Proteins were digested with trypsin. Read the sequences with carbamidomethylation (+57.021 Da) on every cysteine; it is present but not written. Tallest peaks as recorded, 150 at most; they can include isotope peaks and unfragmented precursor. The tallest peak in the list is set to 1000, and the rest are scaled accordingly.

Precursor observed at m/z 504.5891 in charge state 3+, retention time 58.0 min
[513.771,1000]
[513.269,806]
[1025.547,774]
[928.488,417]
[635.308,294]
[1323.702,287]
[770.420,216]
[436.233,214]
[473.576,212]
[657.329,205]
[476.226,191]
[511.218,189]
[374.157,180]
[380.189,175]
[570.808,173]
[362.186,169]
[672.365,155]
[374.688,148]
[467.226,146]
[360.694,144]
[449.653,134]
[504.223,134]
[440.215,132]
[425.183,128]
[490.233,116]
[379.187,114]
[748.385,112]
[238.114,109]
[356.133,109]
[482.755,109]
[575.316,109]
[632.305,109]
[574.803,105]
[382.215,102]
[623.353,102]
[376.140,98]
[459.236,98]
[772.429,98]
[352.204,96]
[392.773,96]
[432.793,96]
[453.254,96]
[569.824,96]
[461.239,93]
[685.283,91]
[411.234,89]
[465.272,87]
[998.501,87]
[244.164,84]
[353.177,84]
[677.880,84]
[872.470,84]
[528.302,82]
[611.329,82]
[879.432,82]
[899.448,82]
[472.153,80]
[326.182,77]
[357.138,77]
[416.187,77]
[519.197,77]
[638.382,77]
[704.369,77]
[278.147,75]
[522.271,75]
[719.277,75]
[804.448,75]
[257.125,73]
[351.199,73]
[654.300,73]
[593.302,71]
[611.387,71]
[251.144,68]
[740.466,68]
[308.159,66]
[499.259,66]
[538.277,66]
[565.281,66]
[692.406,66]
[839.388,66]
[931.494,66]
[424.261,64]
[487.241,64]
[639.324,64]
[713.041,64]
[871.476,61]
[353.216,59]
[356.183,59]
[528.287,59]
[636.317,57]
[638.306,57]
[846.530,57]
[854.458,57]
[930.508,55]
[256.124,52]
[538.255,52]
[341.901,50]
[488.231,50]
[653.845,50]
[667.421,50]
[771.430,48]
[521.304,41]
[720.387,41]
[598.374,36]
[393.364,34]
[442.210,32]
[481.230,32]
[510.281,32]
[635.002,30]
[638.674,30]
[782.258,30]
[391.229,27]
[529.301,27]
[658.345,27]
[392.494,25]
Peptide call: GMANLPGTIEHLMK
Estimated confidence: 0.99
PTMs: none; Error: -12.0 ppm; Bond coverage: 10 of 13; Stretches of unproven order: G1-M2, A3-N4, M13-K14
Peak identities:
278.15	y2
356.13	b4-H2O
380.19	IEH internal
391.23	y3
436.23	y7++
459.24	a5
487.24	b5
510.28	y4-H2O
513.27	y9++
513.77	y9++ isotope
528.30	y4
529.30	y4 isotope
569.82	y10++
635.31	PGTIEH internal
636.32	PGTIEH internal isotope
639.32	y5-H2O
653.85	y12-NH3++
657.33	y5
770.42	y6
771.43	y6 isotope
854.46	y7-NH3
871.48	y7
928.49	y8
1025.55	y9
1323.70	y12